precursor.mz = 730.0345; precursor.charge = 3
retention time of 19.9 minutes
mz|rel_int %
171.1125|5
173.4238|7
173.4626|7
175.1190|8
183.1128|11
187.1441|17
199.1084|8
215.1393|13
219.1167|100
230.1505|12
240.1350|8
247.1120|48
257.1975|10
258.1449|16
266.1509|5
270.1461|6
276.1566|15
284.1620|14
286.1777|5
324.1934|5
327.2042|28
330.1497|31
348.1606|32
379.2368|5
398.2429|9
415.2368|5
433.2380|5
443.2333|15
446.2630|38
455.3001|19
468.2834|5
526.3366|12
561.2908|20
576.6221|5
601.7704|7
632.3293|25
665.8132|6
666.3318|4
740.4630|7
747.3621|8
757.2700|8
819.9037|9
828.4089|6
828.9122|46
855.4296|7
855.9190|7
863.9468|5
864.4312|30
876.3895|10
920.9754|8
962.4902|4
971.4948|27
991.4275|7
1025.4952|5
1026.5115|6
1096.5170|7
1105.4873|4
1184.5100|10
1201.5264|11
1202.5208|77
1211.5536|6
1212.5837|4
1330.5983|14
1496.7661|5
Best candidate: M(+15.99)VTIAPTKKPNDEDAN(+0.98)GIEK
Estimated confidence: very high
Other contenders: n/a
Modified residues: oxidation on M1 and deamidation on N16; Formula: C92H154N24O35S; From protein: YARHG domain-containing protein (HMPREF0397_1238, D5RDF3); Species: Fusobacterium nucleatum; Measured neutral mass: 2187.082 Da
Ion assignments: 219.1167 -> a2+, 1202.5208 -> y11+, 247.1120 -> b2+, 828.9122 -> y15++, 446.2630 -> y4+, 348.1606 -> b3+, 330.1497 -> b3-H2O+, 864.4312 -> y16++, 327.2042 -> internal PTK, 971.4948 -> y18++, 632.3293 -> y6+, 561.2908 -> y5+, 455.3001 -> internal PTKK, 187.1441 -> internal TI-CO, 258.1449 -> y2-H2O+, 276.1566 -> y2+, 443.2333 -> b4-H2O+, 284.1620 -> b3-CH4SO+, 215.1393 -> internal TI, 230.1505 -> internal TK, 183.1128 -> b2-CH4SO+, 1184.5100 -> y11-H2O+, 876.3895 -> y8+, 257.1975 -> internal KK, 398.2429 -> internal APTK, 819.9037 -> y15-H2O++, 920.9754 -> y17++, 199.1084 -> internal PT, 747.3621 -> y7+, 855.4296 -> y16-H2O++, 601.7704 -> y11++, 855.9190 -> y16-NH3++, 991.4275 -> y9+, 665.8132 -> y12++, 270.1461 -> internal APT, 286.1777 -> internal TIA, 468.2834 -> b5-CH4SO+, 171.1125 -> internal GI, 962.4902 -> y18-H2O++

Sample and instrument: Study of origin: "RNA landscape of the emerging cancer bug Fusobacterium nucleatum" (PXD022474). The biological material was derived from Fusobacterium nucleatum subsp. nucleatum ATCC 23726. Sample details: strain: ATCC 23726. Protein cleavage by trypsin. Fragment spectra were generated by HCD and measured on Orbitrap Fusion.